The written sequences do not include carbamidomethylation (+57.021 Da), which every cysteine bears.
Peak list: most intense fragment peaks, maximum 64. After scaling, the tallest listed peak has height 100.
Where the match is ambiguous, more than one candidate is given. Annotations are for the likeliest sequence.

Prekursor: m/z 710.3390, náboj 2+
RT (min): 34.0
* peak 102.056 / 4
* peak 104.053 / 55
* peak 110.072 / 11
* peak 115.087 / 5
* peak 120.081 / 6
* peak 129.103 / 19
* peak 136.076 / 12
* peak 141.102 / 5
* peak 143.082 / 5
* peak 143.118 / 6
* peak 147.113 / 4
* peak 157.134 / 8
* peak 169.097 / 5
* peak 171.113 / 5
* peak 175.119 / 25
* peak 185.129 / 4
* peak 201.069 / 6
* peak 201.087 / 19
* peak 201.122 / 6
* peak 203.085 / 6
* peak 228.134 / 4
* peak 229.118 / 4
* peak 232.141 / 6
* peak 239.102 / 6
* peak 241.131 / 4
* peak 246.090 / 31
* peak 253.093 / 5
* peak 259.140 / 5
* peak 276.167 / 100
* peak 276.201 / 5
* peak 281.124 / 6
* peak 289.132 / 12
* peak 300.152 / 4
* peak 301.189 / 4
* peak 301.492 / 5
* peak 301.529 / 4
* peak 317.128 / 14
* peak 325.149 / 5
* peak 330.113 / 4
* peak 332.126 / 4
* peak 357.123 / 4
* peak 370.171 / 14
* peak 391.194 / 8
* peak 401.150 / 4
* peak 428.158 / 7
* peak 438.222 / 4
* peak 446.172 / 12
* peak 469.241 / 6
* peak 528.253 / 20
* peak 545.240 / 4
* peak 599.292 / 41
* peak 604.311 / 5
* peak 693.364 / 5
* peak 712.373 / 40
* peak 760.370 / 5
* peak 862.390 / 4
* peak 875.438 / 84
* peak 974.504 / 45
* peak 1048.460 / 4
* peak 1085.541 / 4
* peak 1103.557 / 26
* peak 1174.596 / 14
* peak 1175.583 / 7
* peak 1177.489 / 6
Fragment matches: y1 +R at 175.119 | y2 +T at 276.167 | y3 +D at 391.194 | y4 +H at 528.253 | y5 +A at 599.292 | y6 +L at 712.373 | y7 +Y at 875.438 | y7^2 at 438.222 | y8 +V at 974.504 | y9 +E at 1103.557 | y10 +A at 1174.596 | b3 +GGM at 246.090 | b4 +A at 317.128 | b5 +E at 446.172 | b6 +V at 545.240 | y2-17 at 259.140 | y9-18 at 1085.541 | b5-18 at 428.158 | a4 at 289.132 | int LA-28 at 157.134 | int LA at 185.129 | int AE at 201.087 | int EV-28 at 201.122 | int MA at 203.085 | int EV at 229.118 | int HD at 253.093 | int MAE at 332.126 | immonium E at 102.056 | immonium M at 104.053 | immonium H at 110.072 | immonium Y at 136.076
Peptide call: GGMAEVYLAHDTR - high, 99%
PTMs: none; Molecular formula: C60H94N18O20S; Backbone bonds with an ion: 10 of 12; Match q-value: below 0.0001; Protein: non-specific serine/threonine protein kinase (pknB, A0ABY6I8Q2); Neutral mass: 1418.663 Da

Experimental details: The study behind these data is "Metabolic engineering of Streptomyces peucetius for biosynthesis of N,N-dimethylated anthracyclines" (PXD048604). Species of origin: Streptomyces peucetius subsp. caesius. For digestion, trypsin was used. Instrument: Q Exactive HF, HCD.